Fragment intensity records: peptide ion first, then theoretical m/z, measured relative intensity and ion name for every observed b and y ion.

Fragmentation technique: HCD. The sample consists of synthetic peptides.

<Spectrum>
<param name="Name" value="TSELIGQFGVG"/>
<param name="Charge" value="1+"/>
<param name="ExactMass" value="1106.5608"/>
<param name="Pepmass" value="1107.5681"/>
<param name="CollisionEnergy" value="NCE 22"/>
<mz>318.130 379.198 431.214 507.256 544.298 564.278 601.319 677.362 729.378 790.446 876.446 933.468 1032.536</mz>
<RelativeIntensity>300 800 2000 1400 2900 5000 700 2400 4900 1200 7202 3101 10000</RelativeIntensity>
<assignment>"b3" "y4" "b4" "y5" "b5" "y6" "b6" "y7" "b7" "y8" "b8" "b9" "b10"</assignment>
</Spectrum>

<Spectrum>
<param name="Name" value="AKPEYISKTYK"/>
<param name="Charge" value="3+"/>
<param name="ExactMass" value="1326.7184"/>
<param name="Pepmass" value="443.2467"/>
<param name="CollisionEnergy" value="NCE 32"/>
<mz>147.113 200.139 310.176 313.679 370.221 411.224 426.235 451.753 516.274 539.319 564.800 589.298 591.314 626.351 628.848 739.435 902.498 1031.541</mz>
<RelativeIntensity>3701 3101 3301 300 300 4500 200 800 300 2000 9199 1000 400 9302 200 5298 10000 5601</RelativeIntensity>
<assignment>"y1" "b2" "y2" "y5(2+)" "y6(2+)" "y3" "b4" "y7(2+)" "y8(2+)" "y4" "y9(2+)" "b5" "b10(2+)" "y5" "y10(2+)" "y6" "y7" "y8"</assignment>
</Spectrum>

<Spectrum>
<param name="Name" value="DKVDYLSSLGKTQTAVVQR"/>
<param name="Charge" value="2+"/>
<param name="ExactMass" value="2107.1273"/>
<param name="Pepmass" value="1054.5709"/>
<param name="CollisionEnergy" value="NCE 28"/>
<mz>175.119 402.246 458.225 734.372 825.962 883.476 902.505 933.010 997.057 1021.520 1087.622 1200.706 1287.738 1374.770</mz>
<RelativeIntensity>2000 2000 2000 3999 6001 3999 6001 3999 6001 2000 10000 2000 2000 3999</RelativeIntensity>
<assignment>"y1" "y3" "b4" "b6" "y15(2+)" "y16(2+)" "y8" "y17(2+)" "y18(2+)" "b9" "y10" "y11" "y12" "y13"</assignment>
</Spectrum>

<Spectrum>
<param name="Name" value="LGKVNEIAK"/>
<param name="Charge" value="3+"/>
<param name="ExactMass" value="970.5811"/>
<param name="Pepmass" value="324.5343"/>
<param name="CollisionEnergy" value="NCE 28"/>
<mz>147.113 171.113 218.150 299.208 331.234 398.276 401.245 429.756 460.277 512.319 574.320 641.362 673.388</mz>
<RelativeIntensity>3899 200 4399 300 1801 700 1300 5298 1000 200 4800 1500 10000</RelativeIntensity>
<assignment>"y1" "b2" "y2" "b3" "y3" "b4" "y7(2+)" "y8(2+)" "y4" "b5" "y5" "b6" "y6"</assignment>
</Spectrum>

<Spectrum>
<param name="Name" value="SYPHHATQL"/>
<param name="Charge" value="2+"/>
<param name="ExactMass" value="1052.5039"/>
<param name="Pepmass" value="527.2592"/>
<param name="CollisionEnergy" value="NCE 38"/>
<mz>132.102 251.103 260.160 347.159 348.155 361.208 397.683 402.212 432.245 485.214 569.304 622.273 693.310 706.363 794.358 803.416 922.417</mz>
<RelativeIntensity>6172 5957 2340 851 638 1702 425 1702 213 2554 10000 2128 2128 3831 1277 7446 213</RelativeIntensity>
<assignment>"y1" "b2" "y2" "b6(2+)" "b3" "y3" "b7(2+)" "y7(2+)" "y4" "b4" "y5" "b5" "b6" "y6" "b7" "y7" "b8"</assignment>
</Spectrum>

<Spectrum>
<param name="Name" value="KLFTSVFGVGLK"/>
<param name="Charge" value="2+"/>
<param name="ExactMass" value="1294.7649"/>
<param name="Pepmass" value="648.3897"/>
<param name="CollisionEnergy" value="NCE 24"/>
<mz>147.113 242.186 260.197 317.218 389.255 416.287 473.308 490.302 518.795 527.800 575.337 577.334 584.342 620.377 676.403 719.445 806.477 880.493 907.525 979.561 1036.583 1054.593 1149.667 1167.677</mz>
<RelativeIntensity>1527 4583 417 2083 2361 278 1388 1250 417 278 556 556 417 2222 1111 1250 2637 139 3610 972 833 10000 1250 6247</RelativeIntensity>
<assignment>"y1" "b2" "y2" "y3" "b3" "y4" "y5" "b4" "b10(2+)" "y10(2+)" "b11(2+)" "b5" "y11(2+)" "y6" "b6" "y7" "y8" "b8" "y9" "b9" "b10" "y10" "b11" "y11"</assignment>
</Spectrum>

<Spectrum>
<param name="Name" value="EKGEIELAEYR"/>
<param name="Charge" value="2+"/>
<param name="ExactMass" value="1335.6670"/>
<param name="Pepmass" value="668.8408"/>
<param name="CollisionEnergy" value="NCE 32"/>
<mz>175.119 258.145 279.150 315.166 338.182 444.209 467.225 538.262 557.293 604.320 651.346 686.336 780.389 870.457 893.473 999.499 1022.515 1079.537</mz>
<RelativeIntensity>1000 700 500 800 3601 800 900 2400 400 2200 3899 100 5898 100 4500 100 1400 10000</RelativeIntensity>
<assignment>"y1" "b2" "b5(2+)" "b3" "y2" "b4" "y3" "y4" "b5" "y10(2+)" "y5" "b6" "y6" "b8" "y7" "b9" "y8" "y9"</assignment>
</Spectrum>

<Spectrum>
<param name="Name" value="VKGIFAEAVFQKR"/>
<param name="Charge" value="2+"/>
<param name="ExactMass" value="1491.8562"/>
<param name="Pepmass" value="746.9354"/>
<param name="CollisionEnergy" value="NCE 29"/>
<mz>175.119 228.171 285.192 303.214 398.276 431.272 474.767 545.345 548.301 578.341 604.843 616.382 633.354 677.409 697.401 745.424 748.446 816.461 877.489 915.530 948.526 1062.598 1095.595 1190.657 1208.679 1265.700 1318.752</mz>
<RelativeIntensity>1899 2300 1100 400 1300 700 200 800 1100 1801 400 700 5298 1700 5698 700 3101 600 3701 600 5200 200 10000 100 1000 5801 300</RelativeIntensity>
<assignment>"y1" "b2" "b3" "y2" "b4" "y3" "y8(2+)" "b5" "y9(2+)" "y4" "y10(2+)" "b6" "y11(2+)" "y5" "y12(2+)" "b7" "y6" "b8" "y7" "b9" "y8" "b10" "y9" "b11" "y10" "y11" "b12"</assignment>
</Spectrum>

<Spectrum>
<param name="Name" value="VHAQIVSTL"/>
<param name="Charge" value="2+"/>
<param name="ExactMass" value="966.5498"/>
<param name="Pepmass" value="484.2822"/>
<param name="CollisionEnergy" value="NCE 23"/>
<mz>132.102 233.150 237.135 275.161 308.172 320.182 324.695 368.211 418.735 419.250 436.230 549.314 648.383 735.415 836.462</mz>
<RelativeIntensity>3601 5498 1000 200 400 2800 2100 600 200 500 1400 5601 10000 3701 2400</RelativeIntensity>
<assignment>"y1" "y2" "b2" "b5(2+)" "b3" "y3" "b6(2+)" "b7(2+)" "b8(2+)" "y4" "b4" "b5" "b6" "b7" "b8"</assignment>
</Spectrum>

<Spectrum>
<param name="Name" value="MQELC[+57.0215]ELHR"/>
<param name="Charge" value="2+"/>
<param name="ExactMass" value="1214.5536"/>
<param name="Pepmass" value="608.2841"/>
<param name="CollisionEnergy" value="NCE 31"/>
<mz>175.119 260.106 312.178 389.149 414.213 425.262 478.735 502.233 542.764 554.305 714.335 827.419 956.462 1084.520</mz>
<RelativeIntensity>2200 4099 1600 2600 100 1400 200 300 500 1400 5098 4700 10000 1100</RelativeIntensity>
<assignment>"y1" "b2" "y2" "b3" "y6(2+)" "y3" "y7(2+)" "b4" "y8(2+)" "y4" "y5" "y6" "y7" "y8"</assignment>
</Spectrum>